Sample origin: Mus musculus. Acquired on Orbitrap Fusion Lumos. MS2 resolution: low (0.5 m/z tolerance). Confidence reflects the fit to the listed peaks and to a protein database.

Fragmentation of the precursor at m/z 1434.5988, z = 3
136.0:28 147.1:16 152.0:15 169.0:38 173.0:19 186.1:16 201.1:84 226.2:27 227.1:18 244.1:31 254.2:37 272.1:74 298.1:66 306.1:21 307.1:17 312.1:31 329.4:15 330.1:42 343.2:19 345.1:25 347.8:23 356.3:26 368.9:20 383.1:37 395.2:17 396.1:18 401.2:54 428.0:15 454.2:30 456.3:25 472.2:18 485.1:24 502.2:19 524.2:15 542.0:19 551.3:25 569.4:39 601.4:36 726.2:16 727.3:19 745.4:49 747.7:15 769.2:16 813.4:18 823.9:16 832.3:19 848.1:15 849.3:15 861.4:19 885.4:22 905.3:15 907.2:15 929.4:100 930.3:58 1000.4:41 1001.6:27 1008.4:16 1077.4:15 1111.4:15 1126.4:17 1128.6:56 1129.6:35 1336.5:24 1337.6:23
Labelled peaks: no assignments
First choice: none found
Neutral mass: 4300.775 Da